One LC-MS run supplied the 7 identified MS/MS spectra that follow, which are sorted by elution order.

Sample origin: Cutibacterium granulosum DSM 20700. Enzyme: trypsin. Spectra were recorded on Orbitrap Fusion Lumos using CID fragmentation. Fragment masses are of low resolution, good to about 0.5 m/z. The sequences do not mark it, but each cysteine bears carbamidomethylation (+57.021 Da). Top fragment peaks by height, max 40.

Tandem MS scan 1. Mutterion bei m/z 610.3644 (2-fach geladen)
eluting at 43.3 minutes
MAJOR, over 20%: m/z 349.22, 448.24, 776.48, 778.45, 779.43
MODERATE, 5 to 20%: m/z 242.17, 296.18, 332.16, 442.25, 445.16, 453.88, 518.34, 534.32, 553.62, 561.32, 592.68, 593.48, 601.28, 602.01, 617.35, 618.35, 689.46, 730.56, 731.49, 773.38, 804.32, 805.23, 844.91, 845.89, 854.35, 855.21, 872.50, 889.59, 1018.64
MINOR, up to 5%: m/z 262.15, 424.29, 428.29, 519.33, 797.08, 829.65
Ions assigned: y4 (534.32) | y6 (778.45) | y7²⁺ (453.88) | b4 (442.25) | y7-NH3 (889.59) | b3-H2O (296.18) | b4-H2O (424.29) | parent-H2O²⁺ (601.28) | y6 M+1 (779.43)
Possible identities: {"LSLKPFPVYR": "probable, 90%"}

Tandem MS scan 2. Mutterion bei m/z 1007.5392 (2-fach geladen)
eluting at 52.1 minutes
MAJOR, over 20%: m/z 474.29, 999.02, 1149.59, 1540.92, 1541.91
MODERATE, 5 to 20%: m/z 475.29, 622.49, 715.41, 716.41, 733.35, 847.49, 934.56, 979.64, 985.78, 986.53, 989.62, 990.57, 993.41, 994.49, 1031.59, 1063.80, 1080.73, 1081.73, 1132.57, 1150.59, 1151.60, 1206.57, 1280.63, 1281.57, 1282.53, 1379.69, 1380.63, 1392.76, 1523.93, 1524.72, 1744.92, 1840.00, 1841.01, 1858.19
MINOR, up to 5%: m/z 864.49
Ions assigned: y4 (474.29) | y8 (934.56) | y10 (1149.59) | y11 (1206.57) | y13 (1392.76) | y17 (1744.92) | y18 (1858.19) | b6 (622.49) | b11 (1080.73) | b15 (1540.92) | b18 (1840.00) | y9-NH3 (1031.59) | y10-NH3 (1132.57) | b9-H2O (847.49) | b11-NH3 (1063.80) | b15-NH3 (1523.93) | parent-H2O²⁺ (999.02) | y4 M+1 (475.29) | b11 M+1 (1081.73) | y10 M+1 (1150.59) | b15 M+1 (1541.91)
Possible identities: {"RLPAAISVGTNPTFDGLER": "probable, 90%"}

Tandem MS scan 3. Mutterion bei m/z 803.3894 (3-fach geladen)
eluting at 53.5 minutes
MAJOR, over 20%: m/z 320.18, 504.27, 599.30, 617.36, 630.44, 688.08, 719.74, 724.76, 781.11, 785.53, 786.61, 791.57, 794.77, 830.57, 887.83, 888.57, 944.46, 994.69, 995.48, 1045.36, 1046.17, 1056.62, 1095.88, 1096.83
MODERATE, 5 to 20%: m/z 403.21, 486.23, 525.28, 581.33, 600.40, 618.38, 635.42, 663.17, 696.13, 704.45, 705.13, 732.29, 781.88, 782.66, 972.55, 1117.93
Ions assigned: y4 (504.27) | y7 (785.53) | y15²⁺ (781.11) | y17²⁺ (887.83) | y19²⁺ (994.69) | y20²⁺ (1045.36) | y21²⁺ (1095.88) | b3 (320.18) | b6 (635.42) | b22²⁺ (1117.93) | y4-H2O (486.23) | b4-H2O (403.21) | b6-H2O (617.36) | y13²⁺ or y6-H2O (630.44) | y14²⁺ or b13-H2O²⁺ (688.08) | y16²⁺ or b8-H2O (830.57) | b6-H2O M+1 (618.38)
Possible identities: {"FATTTLNVWDAATGSSHSGEISR": "secure, 99%"}

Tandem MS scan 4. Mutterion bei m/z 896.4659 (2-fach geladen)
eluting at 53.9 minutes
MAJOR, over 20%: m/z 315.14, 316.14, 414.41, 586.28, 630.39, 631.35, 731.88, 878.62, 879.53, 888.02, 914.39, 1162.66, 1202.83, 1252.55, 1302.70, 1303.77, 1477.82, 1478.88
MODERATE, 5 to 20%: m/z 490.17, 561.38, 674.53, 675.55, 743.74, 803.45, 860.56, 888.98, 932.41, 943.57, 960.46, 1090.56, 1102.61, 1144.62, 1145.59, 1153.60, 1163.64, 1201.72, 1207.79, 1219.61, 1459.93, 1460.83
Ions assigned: y3 (315.14) | y4 (414.41) | y5 (561.38) | y6 (674.53) | y8 (860.56) | y11 (1144.62) | y12 (1201.72) | y13 (1302.70) | b5 (490.17) | b10 (932.41) | b15 (1477.82) | b7-H2O (630.39) | b10-H2O (914.39) | b15-NH3 (1460.83) | a12 (1090.56) | b7-H2O M+1 (631.35) | b15 M+1 (1478.88)
Possible identities: {"EAM[Oxidation]AATGANVSVIFVPAK": "probable, 90%"}

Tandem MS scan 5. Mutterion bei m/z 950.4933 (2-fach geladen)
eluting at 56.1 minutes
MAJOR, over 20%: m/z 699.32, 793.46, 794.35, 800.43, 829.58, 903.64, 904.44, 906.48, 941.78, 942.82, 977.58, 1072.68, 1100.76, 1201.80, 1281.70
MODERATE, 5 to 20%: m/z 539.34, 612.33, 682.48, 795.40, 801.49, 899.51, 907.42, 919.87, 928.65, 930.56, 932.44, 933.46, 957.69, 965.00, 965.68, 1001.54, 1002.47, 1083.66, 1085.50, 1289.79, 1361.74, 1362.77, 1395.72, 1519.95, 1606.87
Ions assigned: y5 (539.34) | y6 (699.32) | y7 (800.43) | y8 (899.51) | y12 (1289.79) | b7 (682.48) | b8 (829.58) | b9 (930.56) | b10 (1001.54) | b11 (1100.76) | b12 (1201.80) | b13 (1361.74) | b15 (1519.95) | b16 (1606.87) | b11-NH3 (1083.66) | a11 (1072.68) | parent-H2O²⁺ (941.78) | b13 M+1 (1362.77)
Possible identities: {"RGVLANAFTAVTCGTSFK": "secure, 99%"}

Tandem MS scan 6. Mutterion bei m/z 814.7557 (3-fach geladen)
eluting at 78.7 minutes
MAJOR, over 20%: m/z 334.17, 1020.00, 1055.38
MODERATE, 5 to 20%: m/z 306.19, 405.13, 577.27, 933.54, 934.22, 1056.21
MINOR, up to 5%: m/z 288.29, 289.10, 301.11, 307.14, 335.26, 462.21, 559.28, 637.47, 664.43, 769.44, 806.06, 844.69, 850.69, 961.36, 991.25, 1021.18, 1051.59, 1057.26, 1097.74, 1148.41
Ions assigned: y16²⁺ (933.54) | y17²⁺ (991.25) | y18²⁺ (1020.00) | y19²⁺ (1055.38) | b2 (334.17) | b3 (405.13) | b4 (462.21) | b5 (577.27) | a2 (306.19)
Possible identities: {"FWAGDPSALWTLHETLEVLTR": "probable, 90%"}

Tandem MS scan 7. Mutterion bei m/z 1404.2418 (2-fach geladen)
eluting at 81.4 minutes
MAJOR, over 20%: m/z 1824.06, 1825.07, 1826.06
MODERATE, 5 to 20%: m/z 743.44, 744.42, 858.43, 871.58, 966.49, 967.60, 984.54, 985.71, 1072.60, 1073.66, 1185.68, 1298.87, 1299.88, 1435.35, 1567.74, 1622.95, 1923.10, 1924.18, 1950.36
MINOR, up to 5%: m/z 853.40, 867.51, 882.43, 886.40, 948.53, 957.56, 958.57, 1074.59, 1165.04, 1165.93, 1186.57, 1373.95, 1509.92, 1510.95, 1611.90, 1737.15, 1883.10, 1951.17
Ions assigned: y7 (743.44) | y8 (858.43) | y9 (957.56) | y10 (1072.60) | y11 (1185.68) | y12 (1298.87) | y15 (1611.90) | y17 (1824.06) | y18 (1923.10) | b10 (984.54) | b15 (1509.92) | b16 (1622.95) | b9-H2O (867.51) | b10-H2O (966.49) | b10 M+1 (985.71) | y10 M+1 (1073.66) | y11 M+1 (1186.57) | y12 M+1 (1299.88) | b15 M+1 (1510.95) | y17 M+1 (1825.07) | y18 M+1 (1924.18)
Possible identities: {"LAGWATDGLVPDLTVLLDVDPVTAAER": "probable, 90%"}